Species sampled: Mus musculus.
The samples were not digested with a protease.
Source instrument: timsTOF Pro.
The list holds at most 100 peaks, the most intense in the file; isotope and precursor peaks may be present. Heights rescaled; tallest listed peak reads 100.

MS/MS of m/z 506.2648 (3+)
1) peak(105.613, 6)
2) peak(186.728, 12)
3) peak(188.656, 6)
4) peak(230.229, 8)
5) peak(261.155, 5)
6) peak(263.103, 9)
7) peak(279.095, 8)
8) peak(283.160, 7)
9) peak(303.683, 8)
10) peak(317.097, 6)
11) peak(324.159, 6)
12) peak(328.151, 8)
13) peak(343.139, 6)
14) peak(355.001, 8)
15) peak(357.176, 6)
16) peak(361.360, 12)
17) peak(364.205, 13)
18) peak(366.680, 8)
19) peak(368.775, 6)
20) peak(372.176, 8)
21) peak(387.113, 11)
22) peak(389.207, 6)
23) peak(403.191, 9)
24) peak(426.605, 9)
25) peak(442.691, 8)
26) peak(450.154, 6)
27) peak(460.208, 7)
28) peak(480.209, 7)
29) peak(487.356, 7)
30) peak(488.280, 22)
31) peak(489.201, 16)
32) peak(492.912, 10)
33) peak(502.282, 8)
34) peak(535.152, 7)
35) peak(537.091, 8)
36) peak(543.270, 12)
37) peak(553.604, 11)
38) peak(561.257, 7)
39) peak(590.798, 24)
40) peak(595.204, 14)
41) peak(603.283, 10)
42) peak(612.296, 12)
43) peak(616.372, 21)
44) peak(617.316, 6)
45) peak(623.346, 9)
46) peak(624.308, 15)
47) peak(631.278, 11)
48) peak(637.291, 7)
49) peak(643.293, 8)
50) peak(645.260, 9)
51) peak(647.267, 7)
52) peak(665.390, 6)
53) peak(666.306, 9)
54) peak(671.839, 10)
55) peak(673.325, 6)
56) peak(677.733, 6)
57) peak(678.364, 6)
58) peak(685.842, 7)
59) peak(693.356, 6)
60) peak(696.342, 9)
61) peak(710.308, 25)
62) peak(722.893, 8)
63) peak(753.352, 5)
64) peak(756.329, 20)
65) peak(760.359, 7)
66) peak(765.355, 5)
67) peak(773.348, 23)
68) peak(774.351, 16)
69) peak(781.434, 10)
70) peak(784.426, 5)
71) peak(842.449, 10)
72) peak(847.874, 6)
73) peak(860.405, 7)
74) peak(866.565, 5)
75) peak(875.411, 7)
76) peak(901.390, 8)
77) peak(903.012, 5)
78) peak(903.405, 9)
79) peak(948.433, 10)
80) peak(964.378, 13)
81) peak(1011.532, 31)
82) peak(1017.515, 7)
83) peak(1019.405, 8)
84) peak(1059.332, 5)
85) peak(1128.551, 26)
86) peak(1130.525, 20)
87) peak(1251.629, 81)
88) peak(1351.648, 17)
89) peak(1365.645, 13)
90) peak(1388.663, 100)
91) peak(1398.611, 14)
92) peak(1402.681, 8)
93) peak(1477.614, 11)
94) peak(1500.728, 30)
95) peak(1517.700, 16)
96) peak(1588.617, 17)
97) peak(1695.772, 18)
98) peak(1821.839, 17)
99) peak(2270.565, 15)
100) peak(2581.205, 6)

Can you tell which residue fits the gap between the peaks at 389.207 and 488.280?
Between the peaks lies a gap of 99.073, matching valine (V), for which the residue mass is 99.068.

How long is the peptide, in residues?
Length: 14 residues.

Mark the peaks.
261.155	y(3)
364.205	y(7)-17^2+
389.207	y(4)
442.691	b(8)-17^2+
488.280	y(5)
590.798	y(11)^2+
616.372	y(6)
617.316	y(12)-18^2+
685.842	b(13)^2+
756.329	b(7)-17
773.348	b(7)
774.351	b(7) isotope
1251.629	y(12)
1388.663	y(13)

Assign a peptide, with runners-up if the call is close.
#1 KHAGTYDQKVQGGK	very high, 99%

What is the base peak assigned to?
It is y(13) at m/z 1388.663: the last 13 residues (HAGTYDQKVQGGK), charge 1+.

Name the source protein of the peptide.
Tubulin polymerization-promoting protein (Tppp, Q7TQD2), residues 205 to 218.

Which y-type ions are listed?
y3, y4, y5, y6, y11, y12 and y13.